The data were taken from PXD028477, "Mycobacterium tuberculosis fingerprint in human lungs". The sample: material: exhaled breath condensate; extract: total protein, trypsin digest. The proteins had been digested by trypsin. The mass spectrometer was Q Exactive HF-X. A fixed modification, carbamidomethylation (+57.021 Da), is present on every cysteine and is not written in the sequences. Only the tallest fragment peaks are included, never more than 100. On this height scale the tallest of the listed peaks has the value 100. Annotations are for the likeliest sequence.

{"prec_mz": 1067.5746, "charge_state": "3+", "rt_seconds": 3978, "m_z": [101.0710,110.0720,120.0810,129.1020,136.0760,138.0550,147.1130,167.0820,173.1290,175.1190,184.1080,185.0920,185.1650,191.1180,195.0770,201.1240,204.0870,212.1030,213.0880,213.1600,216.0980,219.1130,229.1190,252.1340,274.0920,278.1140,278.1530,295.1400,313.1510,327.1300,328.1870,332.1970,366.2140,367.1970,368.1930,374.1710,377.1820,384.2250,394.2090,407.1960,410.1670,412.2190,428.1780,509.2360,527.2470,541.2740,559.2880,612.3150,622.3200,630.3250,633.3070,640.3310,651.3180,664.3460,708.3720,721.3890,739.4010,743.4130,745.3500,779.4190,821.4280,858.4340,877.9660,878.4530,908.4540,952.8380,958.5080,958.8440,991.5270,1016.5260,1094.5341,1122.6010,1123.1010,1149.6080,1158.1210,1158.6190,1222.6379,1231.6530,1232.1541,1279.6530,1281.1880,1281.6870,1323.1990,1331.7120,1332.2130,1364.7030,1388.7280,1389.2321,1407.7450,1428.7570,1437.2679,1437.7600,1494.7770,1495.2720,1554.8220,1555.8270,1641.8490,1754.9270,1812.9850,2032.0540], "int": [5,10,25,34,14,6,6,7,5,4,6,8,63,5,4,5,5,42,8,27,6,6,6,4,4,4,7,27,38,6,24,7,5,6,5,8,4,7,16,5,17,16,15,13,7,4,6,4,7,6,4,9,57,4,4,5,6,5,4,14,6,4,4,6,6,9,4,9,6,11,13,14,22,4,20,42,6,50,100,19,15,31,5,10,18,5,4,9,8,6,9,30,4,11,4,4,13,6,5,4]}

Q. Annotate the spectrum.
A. 147.1130 y1; 278.1530 y2; 407.1960 y3; 651.3180 y5; 779.4190 y6; 908.4540 y7; 1094.5341 y8; 1222.6379 y9; 1279.6530 y10; 1407.7450 y11; 1554.8220 y12; 1641.8490 y13; 821.4280 y13²⁺; 1754.9270 y14; 877.9660 y14²⁺; 2032.0540 y16; 1016.5260 y16²⁺; 1122.6010 y18²⁺; 1158.1210 y19²⁺; 1231.6530 y20²⁺; 1281.1880 y21²⁺; 1331.7120 y22²⁺; 1388.7280 y23²⁺; 1437.2679 y24²⁺; 958.5080 y24³⁺; 1494.7770 y25²⁺; 213.1600 b2; 328.1870 b3; 640.3310 b6; 739.4010 b7; 129.1020 y1-H2O; 633.3070 y5-H2O; 1149.6080 y19-NH3²⁺; 1323.1990 y22-NH3²⁺; 622.3200 b6-H2O; 721.3890 b7-H2O; 1428.7570 b13-H2O; 1389.2321 b24-NH3²⁺; 185.1650 a2; 173.1290 int(TV-CO); 184.1080 int(PN-CO); 185.0920 int(DP-CO); 191.1180 int(FA-CO); 201.1240 int(TV); 212.1030 int(PN); 213.0880 int(DP); 216.0980 int(NT); 219.1130 int(FA); 229.1190 int(LD); 278.1140 int(NY); 295.1400 int(PNT-H2O); 313.1510 int(PNT); 327.1300 int(DPN); 332.1970 int(FAL); 374.1710 int(PFE); 377.1820 int(VNY); 412.2190 int(PNTV); 428.1780 int(DPNT); 541.2740 int(WEKP); 559.2880 int(PNTVF); 630.3250 int(PNTVFA); 120.0810 imm F; 136.0760 imm Y; 958.8440 y24³⁺ iso1; 1123.1010 y18²⁺ iso1; 1158.6190 y19²⁺ iso1; 1232.1541 y20²⁺ iso1; 1281.6870 y21²⁺ iso1; 1332.2130 y22²⁺ iso1; 1495.2720 y25²⁺ iso1; 1555.8270 y12 iso1

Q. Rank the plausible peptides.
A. VLDPNTVFALVNYISFKGKWEKPFEMK
Confidence in the match: probable
Alternatives: none in contention